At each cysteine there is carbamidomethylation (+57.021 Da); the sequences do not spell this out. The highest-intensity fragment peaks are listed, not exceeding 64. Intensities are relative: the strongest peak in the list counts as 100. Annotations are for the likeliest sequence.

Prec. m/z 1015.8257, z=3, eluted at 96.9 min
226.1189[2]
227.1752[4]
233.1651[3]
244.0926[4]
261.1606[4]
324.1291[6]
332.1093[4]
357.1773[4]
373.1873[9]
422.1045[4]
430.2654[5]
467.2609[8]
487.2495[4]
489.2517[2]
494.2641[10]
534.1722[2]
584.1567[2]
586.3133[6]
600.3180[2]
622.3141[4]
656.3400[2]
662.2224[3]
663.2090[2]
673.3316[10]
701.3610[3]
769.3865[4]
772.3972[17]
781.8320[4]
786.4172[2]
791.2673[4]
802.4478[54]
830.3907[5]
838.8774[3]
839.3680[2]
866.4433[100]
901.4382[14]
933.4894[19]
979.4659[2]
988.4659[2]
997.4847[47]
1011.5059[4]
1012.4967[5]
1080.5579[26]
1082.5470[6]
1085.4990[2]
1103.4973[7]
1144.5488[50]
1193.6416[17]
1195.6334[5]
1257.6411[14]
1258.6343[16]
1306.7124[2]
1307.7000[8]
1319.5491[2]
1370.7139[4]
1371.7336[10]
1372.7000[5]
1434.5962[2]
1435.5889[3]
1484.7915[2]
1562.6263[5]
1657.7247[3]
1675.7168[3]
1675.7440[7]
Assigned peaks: y4 at 494.2641; y5 at 622.3141; y6 at 769.3865; y7 at 866.4433; y8 at 997.4847; y9 at 1144.5488; y10 at 1257.6411; y11 at 1370.7139; b5 at 487.2495; b6 at 673.3316; b7 at 772.3972; b8 at 901.4382; b9 at 988.4659; b10 at 1103.4973; b13 at 1434.5962; b14(2+) at 781.8320; b15 at 1675.7440; y4-64 at 430.2654; y7-64 at 802.4478; y8-64 at 933.4894; y8-18 at 979.4659; y9-64 at 1080.5579; y10-64 at 1193.6416; y11-64 at 1306.7124; b3-18 at 226.1189; b10-18 at 1085.4990; b15-18 at 1657.7247; internal LL at 227.1752; internal LF-28 at 233.1651; internal DQ at 244.0926; internal LF at 261.1606; internal ESD at 332.1093; internal DQL at 357.1773; internal PFQ at 373.1873; internal LFMP at 489.2517; y10 isotope at 1258.6343; b13 isotope at 1435.5889
Best hit: ATAKDWVESDTDDQLLLFMPFQSM[Oxidation]LK
Chance of being right: 99%
Calculated monoisotopic mass: 3044.4511 Da
Error: +1.4 ppm
Intensity explained: 81%
Bond coverage: 16 of 25
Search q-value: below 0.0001
Stretches of unproven order: A1-D5, T11-D13, S23-K26

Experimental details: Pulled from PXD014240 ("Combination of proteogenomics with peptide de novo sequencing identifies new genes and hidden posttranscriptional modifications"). The sample under study is from Sordaria macrospora. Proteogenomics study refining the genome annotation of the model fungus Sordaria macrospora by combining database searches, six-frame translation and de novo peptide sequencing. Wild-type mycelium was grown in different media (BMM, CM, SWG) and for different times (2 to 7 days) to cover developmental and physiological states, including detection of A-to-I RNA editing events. Sample conditions: strain: R19027 (wild type); genotype: wild type; genome: PRJNA391581; material: mycelium; time: 7 days; medium: BMM liquid medium; method: trypsin digestion, pH 8. The digestion used trypsin.